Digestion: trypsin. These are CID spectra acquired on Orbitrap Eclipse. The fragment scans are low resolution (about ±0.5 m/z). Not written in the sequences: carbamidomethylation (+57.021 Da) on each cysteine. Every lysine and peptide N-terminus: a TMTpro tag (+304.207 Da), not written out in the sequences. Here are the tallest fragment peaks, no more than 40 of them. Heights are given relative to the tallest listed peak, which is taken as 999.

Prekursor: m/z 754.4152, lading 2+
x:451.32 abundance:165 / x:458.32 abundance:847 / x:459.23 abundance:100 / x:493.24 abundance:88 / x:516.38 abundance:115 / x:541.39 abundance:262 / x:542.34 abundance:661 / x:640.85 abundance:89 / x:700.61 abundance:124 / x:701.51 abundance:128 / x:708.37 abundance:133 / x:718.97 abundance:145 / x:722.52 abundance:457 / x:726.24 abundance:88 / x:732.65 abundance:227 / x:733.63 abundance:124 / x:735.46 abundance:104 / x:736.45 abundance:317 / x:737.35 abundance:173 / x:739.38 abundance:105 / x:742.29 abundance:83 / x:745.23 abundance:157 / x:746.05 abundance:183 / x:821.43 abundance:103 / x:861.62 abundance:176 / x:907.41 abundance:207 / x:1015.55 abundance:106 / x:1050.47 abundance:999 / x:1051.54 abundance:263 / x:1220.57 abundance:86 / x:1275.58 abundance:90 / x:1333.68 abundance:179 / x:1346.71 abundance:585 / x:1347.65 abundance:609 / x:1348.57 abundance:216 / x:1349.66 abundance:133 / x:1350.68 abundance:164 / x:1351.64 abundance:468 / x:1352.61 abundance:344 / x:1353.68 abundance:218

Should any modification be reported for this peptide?
None to report.

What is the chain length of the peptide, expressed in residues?
Peptide length = 11 residues.

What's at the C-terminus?
Arginine [R].

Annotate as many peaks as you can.
458.32: y4; 1015.55: y9; 493.24: b2 +GM; 708.37: b4 +TN; 821.43: b5 +I; 1050.47: b7 +ND; 1220.57: b9 +GL; 1333.68: b10 +L; 745.23: precursor-H2O^2; 459.23: y4 isotope; 1051.54: b7 isotope

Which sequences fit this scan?
GMTNINDGLLR [confident]

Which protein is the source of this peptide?
Inter-alpha-trypsin inhibitor heavy chain H3 (ITIH3, Q06033), residues 358 to 368.

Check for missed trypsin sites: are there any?
No, none.

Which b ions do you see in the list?
b2, b4, b5, b7, b9 and b10.

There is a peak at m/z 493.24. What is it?
The peak at m/z 493.24 is the ion b2, which here means the first 2 residues (GM), charge 1+.